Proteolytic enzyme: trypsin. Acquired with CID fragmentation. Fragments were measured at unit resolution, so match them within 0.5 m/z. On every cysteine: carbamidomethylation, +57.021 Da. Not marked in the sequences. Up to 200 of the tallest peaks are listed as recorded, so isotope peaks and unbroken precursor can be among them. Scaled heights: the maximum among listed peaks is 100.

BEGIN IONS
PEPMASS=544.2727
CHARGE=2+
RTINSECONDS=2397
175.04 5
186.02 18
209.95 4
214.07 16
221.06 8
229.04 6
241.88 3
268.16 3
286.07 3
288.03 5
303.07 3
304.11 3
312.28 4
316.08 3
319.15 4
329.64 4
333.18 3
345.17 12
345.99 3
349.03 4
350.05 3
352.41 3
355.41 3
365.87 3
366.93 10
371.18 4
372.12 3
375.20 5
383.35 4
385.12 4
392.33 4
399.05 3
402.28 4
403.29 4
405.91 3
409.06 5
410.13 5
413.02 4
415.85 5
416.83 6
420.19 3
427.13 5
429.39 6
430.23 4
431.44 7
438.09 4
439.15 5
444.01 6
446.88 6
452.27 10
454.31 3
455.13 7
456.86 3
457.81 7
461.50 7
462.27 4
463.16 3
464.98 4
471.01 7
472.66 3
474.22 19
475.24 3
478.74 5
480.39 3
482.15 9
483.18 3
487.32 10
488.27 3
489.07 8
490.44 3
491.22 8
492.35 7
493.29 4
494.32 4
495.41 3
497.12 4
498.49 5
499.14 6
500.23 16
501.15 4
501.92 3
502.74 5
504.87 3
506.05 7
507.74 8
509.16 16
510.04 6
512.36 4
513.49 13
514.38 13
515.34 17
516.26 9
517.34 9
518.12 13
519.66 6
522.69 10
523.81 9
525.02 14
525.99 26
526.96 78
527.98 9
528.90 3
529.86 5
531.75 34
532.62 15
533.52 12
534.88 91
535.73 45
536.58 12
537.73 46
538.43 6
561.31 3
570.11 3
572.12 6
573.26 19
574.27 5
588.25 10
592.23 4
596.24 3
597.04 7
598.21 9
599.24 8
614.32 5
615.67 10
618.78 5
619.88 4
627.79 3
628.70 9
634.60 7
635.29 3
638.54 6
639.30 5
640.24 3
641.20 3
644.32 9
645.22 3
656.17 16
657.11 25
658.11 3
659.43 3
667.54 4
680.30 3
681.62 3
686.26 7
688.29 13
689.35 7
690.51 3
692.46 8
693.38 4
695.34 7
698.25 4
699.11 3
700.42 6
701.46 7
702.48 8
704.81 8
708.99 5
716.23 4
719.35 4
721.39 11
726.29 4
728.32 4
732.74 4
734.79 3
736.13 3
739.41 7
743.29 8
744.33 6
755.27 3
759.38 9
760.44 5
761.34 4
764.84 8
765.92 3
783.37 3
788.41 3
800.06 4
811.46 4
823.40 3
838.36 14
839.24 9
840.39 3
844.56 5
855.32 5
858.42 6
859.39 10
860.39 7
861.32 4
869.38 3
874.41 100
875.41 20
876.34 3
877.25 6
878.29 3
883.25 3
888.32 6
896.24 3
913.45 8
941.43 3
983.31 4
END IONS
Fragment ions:
ion	m/z
y1 +R	175.04
y3 +GL	345.17
y4 +E	474.22
y5 +V	573.26
y6 +A	644.32
y7 +D	759.38
y8 +D	874.41
y9²⁺ +V	487.32
b2 +NV	214.07
b6	614.32
b7 +E	743.29
b9 +GL	913.45
b4-NH3	427.13
b5-H2O	497.12
b6-H2O	596.24
b7-NH3	726.29
a2	186.02
p-H2O²⁺	534.88
y4+i	475.24
y5+i	574.27
y6+i	645.22
y7+i	760.44
y8+i	875.41
Suggested sequence: NVDDAVEGLR, 99%
Modifications: none
Calculated monoisotopic mass: 1086.5306 Da
Explained intensity: 24%
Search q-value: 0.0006
Observed mass: 1086.531 Da